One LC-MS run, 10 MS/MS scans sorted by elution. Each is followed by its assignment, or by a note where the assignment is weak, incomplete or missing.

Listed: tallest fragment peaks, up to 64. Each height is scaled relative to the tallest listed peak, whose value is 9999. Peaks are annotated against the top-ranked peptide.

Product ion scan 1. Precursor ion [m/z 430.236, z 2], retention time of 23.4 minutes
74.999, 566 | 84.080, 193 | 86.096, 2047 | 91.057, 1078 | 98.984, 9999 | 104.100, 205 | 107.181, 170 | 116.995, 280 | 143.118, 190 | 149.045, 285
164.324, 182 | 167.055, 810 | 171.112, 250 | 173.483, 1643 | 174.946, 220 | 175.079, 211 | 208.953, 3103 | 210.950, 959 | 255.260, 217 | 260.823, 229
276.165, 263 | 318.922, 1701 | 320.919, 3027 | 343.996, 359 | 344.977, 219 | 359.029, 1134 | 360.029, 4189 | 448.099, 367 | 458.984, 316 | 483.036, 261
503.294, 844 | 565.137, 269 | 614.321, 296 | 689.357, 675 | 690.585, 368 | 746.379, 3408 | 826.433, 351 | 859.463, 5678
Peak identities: none made
Peptide candidates: no confident match

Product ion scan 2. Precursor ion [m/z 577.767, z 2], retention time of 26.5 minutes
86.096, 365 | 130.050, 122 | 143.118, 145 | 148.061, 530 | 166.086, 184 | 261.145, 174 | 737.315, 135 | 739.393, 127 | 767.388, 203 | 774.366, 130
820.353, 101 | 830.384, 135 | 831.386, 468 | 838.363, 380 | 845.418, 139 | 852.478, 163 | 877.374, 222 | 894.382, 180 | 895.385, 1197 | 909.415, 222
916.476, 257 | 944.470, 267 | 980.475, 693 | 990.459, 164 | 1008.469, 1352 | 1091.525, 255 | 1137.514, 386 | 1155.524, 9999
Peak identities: none made
Peptide candidates: unidentified

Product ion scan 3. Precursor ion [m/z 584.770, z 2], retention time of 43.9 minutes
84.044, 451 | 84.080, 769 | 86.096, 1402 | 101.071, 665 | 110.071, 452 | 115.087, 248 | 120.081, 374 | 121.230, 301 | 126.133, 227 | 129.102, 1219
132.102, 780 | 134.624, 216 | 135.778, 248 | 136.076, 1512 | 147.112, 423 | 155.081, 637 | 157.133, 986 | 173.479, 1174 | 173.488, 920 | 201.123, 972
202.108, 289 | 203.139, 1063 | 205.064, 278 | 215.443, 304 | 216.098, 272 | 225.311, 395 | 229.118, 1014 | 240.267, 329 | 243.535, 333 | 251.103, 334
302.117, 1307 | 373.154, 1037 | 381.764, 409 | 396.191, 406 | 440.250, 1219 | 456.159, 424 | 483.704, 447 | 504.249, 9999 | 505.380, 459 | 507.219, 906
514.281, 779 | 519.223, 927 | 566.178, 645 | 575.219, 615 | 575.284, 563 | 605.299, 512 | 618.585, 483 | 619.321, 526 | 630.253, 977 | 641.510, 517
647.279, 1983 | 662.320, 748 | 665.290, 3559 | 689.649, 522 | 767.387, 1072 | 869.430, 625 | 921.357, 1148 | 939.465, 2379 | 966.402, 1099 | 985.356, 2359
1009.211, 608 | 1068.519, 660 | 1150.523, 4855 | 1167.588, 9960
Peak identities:
Imm-Q-NH3 84.044
Imm-L/I 86.096
Imm-Q 101.071
y(1) 132.102
Imm-Y 136.076
y(2) 203.139
b(2) 251.103
PGM(+15.99) internal 302.117
PGM(+15.99)A internal 373.154
y(5)-CH4SO 440.250
y(5) 504.249
b(4) 507.219
y(6) 605.299
b(6)-H2O 647.279
y(7) 662.320
b(6) 665.290
b(9) 966.402
Peptide candidates: {"YSQQGTPGM(+15.99)AL": "probable, 95%"}
Formula: C49H77N13O18S
Order taken from the database: Y1-S2, P7-M9

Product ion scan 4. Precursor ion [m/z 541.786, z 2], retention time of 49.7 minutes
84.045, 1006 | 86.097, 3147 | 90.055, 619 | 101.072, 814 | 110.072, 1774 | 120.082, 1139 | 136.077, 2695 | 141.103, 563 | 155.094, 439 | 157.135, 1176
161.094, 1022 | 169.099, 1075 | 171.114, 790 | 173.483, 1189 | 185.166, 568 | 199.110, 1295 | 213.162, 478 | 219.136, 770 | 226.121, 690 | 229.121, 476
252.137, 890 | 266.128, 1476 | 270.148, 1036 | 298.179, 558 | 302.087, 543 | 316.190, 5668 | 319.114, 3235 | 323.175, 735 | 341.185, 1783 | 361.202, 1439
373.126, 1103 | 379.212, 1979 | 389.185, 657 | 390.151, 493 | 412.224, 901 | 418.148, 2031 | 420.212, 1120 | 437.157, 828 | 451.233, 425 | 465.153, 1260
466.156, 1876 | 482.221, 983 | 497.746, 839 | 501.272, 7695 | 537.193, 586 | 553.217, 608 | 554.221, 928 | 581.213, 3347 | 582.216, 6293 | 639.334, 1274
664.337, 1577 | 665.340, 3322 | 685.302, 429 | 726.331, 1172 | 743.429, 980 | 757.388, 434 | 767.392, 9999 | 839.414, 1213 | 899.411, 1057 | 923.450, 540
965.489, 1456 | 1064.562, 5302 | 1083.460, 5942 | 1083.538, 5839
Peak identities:
Imm-Q-NH3 84.045
Imm-L/I 86.097
Imm-Q 101.072
Imm-H 110.072
Imm-Y 136.077
y(2) 219.136
b(2) 266.128
y(3)-H2O 298.179
y(3) 316.190
b(3)-H2O 361.202
b(3) 379.212
PYQ internal 389.185
b(5) 639.334
b(6) 767.392
b(8) 965.489
Peptide candidates: {"HQLPYQPTV": "probable, 95%"}
Formula: C50H75N13O14
Order taken from the database: H1-Q2, P4-Y5

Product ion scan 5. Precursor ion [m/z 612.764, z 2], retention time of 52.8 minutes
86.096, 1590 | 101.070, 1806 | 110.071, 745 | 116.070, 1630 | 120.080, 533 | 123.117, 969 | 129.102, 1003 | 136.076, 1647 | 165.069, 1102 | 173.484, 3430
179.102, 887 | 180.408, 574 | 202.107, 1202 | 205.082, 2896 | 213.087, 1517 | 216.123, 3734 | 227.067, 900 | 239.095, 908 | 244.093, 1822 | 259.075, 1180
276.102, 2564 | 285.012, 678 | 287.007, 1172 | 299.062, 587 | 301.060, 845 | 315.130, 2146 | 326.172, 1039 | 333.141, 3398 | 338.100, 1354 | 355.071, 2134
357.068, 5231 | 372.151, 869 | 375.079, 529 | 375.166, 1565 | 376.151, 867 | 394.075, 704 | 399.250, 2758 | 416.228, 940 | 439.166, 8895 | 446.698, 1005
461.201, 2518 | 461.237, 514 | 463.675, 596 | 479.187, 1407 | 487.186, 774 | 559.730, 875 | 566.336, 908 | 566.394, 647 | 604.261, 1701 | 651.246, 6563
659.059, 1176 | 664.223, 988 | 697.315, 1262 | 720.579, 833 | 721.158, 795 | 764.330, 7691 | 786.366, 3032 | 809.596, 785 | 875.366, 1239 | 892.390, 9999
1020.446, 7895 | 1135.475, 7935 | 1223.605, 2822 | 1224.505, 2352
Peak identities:
Imm-L/I 86.096
Imm-Q 101.070
Imm-Y 136.076
y(2) 205.082
PD internal 213.087
QD internal 244.093
b(2)-NH3 259.075
b(2) 276.102
y(3)-H2O 315.130
PDL internal 326.172
y(3) 333.141
QQD internal 372.151
b(3)-CH4SO 375.166
YPD internal 376.151
b(3) 439.166
y(4) 461.201
b(5) 651.246
PDLQQD internal 697.315
b(6) 764.330
y(7) 786.366
b(7)-NH3 875.366
b(7) 892.390
b(8) 1020.446
b(9) 1135.475
Peptide candidates: {"M(+15.99)QYPDLQQDA": "probable, 95%"}
Formula: C51H77N13O20S
Order taken from the database: M1-Q2, P4-D5

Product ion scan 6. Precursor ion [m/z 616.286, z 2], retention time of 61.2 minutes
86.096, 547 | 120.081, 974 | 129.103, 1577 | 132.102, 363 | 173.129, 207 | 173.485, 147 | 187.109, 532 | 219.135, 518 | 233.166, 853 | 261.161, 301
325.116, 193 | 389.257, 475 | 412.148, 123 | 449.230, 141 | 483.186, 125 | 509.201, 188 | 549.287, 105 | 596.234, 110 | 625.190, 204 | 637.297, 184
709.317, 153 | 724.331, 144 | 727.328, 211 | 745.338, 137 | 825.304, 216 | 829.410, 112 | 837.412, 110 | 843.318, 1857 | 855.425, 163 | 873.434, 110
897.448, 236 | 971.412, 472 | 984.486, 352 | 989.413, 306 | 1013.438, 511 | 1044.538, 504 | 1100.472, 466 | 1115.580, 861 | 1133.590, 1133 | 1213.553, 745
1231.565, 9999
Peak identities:
Imm-L/I 86.096
y(1) 132.102
y(2) 219.135
b(7)-H2O 727.328
b(7) 745.338
b(9) 1013.438
b(10) 1100.472
p 1231.565
Peptide candidates: {"KLCEACPMHSL": "possible, 50%", "FLHENGEEGSL": "unlikely, 15%"}

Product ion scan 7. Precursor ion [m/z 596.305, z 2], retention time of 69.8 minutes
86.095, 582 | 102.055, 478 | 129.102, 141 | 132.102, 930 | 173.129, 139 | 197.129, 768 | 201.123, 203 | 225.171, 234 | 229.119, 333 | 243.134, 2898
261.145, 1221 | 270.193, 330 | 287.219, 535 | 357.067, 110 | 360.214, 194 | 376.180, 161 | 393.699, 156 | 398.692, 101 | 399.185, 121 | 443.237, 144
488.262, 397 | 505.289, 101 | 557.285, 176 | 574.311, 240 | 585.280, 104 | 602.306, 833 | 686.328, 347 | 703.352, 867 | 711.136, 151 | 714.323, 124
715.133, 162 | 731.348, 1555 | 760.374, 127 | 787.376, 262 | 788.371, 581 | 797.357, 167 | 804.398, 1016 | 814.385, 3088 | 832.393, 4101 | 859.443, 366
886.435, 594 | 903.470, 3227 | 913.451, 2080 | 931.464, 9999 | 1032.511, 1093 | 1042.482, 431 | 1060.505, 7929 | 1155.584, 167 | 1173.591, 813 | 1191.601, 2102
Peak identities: none made
Peptide candidates: no peptide assigned

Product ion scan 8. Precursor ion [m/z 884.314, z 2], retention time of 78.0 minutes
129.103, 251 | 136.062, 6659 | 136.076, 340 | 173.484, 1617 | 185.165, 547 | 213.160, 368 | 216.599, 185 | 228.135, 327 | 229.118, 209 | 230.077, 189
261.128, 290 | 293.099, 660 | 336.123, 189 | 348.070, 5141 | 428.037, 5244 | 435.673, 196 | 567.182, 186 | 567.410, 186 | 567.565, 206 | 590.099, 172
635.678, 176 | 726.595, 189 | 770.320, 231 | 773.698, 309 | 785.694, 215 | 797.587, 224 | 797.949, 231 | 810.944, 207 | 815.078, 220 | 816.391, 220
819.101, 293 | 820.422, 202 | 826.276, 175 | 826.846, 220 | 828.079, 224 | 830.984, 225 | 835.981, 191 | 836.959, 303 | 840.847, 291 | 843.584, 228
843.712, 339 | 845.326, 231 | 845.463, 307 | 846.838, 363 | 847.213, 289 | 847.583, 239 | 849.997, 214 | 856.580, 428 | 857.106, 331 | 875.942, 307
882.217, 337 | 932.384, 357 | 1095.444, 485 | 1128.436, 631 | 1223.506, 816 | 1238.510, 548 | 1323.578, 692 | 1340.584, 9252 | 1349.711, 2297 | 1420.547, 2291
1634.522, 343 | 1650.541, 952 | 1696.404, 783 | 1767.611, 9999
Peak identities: none made
Peptide candidates: none found

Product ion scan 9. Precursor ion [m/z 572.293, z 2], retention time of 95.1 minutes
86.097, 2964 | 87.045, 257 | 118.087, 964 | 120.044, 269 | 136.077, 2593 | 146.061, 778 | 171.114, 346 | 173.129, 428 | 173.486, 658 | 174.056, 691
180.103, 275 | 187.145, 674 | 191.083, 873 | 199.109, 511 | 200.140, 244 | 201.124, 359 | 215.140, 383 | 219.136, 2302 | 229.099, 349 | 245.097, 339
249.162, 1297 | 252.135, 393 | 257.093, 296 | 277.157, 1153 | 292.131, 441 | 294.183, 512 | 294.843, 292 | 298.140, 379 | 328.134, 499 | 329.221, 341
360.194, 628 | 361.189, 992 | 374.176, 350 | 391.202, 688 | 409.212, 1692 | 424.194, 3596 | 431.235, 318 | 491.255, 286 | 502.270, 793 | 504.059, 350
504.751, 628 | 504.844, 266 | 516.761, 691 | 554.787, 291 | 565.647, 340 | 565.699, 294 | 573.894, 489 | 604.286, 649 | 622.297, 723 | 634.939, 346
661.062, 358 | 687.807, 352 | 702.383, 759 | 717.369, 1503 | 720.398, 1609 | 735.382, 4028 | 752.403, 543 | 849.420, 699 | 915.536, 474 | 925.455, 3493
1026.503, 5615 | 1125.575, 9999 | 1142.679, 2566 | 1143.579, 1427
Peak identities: none made
Peptide candidates: no confident match

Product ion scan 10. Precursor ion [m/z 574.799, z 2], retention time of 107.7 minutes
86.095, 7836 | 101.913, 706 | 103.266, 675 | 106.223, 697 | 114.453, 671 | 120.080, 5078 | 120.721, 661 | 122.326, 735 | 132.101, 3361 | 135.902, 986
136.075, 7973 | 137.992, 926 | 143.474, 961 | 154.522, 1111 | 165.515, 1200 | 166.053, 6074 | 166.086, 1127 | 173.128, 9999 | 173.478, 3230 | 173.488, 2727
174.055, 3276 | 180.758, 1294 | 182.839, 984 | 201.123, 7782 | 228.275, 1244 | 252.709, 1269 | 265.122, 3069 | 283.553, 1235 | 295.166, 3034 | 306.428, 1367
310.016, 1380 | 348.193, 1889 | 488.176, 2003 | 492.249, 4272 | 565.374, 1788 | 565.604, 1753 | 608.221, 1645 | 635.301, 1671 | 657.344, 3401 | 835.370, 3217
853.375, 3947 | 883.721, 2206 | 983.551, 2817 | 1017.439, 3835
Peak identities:
Imm-L/I 86.095
y(1) 166.053
a(2) 173.128
b(2) 201.123
y(2) 265.122
y(4) 492.249
b(6) 657.344
Peptide candidates: {"SLLDEVLNVM(+15.99)": "likely, 80%"}

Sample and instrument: The origin of the sample is Homo sapiens. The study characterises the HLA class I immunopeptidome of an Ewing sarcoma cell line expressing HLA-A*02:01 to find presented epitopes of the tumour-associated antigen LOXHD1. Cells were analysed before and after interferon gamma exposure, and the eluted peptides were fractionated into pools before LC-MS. Recorded for this sample: run type: fraction series; strain: SK-N-MC expressing HLA-A*02:01; material: cells; health: Ewing sarcoma; treatment: untreated; extract: HLA class I peptides (bb7.2 immunoprecipitation); fraction: 6. Sample preparation did not include digestion with a protease. Data were collected on Orbitrap Fusion.